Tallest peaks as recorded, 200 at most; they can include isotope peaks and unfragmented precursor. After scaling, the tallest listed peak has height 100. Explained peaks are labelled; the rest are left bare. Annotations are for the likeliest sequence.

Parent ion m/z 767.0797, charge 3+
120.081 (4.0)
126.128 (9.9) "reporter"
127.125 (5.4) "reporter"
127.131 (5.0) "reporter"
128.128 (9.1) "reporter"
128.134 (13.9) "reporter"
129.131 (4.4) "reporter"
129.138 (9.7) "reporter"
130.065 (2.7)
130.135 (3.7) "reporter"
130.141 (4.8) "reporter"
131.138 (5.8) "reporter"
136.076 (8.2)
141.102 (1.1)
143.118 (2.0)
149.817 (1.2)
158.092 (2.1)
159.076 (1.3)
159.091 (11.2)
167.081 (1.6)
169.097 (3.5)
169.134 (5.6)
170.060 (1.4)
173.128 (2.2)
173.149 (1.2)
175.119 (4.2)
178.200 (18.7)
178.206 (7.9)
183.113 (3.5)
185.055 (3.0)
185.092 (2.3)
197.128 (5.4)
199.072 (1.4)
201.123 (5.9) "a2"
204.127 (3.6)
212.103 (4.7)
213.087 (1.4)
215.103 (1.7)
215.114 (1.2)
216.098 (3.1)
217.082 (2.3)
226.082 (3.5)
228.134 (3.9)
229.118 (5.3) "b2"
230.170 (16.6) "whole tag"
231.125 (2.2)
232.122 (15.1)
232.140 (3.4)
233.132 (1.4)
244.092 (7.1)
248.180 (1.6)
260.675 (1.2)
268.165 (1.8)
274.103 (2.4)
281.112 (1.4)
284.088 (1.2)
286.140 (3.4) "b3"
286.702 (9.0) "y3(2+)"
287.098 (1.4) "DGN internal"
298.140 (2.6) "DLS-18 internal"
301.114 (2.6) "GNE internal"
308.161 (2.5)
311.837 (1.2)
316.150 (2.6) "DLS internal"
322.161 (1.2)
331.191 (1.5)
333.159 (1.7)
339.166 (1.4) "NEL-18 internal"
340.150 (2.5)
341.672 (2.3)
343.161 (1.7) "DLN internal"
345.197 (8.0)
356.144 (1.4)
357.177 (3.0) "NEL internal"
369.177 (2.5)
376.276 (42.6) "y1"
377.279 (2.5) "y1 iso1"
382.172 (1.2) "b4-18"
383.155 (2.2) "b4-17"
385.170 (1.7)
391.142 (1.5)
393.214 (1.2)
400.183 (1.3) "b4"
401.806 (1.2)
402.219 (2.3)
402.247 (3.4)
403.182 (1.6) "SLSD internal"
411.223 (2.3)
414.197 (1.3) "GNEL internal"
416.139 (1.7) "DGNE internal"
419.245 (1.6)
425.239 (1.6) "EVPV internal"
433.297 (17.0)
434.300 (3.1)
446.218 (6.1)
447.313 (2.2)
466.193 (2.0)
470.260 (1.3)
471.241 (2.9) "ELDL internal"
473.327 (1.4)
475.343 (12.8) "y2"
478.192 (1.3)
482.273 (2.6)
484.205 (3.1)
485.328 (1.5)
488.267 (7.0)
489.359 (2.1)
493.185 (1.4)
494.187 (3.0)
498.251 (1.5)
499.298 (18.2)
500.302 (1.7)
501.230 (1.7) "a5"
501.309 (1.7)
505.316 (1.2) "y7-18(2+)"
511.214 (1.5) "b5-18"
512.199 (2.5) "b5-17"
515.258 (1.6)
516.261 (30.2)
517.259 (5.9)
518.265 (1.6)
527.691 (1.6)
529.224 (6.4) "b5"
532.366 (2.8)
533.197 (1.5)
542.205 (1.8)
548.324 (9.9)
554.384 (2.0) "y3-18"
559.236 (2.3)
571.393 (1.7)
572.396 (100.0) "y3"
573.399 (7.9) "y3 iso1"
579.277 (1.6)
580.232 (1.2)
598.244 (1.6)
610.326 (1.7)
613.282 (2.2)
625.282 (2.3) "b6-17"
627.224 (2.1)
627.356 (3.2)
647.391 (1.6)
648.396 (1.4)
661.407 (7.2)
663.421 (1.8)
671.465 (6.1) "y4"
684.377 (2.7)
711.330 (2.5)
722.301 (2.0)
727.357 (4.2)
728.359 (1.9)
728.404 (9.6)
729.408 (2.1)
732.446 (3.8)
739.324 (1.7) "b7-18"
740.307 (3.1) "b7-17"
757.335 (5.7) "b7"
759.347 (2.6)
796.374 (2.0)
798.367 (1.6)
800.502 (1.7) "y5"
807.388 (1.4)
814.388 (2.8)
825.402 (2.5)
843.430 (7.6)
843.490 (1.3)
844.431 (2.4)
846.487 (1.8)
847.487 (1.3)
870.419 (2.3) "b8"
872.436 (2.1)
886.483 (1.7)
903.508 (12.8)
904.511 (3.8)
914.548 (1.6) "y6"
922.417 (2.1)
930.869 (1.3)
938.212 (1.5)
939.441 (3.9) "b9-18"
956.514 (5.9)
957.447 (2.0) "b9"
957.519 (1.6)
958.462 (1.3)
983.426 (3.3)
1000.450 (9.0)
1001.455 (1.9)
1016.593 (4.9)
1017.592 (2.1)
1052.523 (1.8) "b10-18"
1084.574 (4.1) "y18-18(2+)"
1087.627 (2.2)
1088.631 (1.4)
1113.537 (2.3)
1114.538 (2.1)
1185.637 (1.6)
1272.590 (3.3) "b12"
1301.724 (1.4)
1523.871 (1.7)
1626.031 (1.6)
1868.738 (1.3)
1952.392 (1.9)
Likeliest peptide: LDGNELDLSLSDLNEVPVK[TMT6plex]
Confidence: 99%
Mods: a TMT 6/10/11-plex tag on K19; Protein match: Leucine-rich repeat-containing protein 59 (Lrrc59, Q922Q8); Residues: 15-33; Order not shown by the fragments: L1-D2, L6-D7, L10-D12

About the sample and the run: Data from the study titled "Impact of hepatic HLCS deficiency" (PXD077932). Sample origin: Mus musculus. The sample: run type: fraction series; material: liver; genotype: Hlcs floxed; time: 24 h fasted; tmt mix: eGFP-injected control and iCre-injected Hlcs liver knockout; fraction: 18. The enzyme used for digestion was trypsin. Fragmentation was carried out by HCD, with Orbitrap Fusion Lumos as the instrument.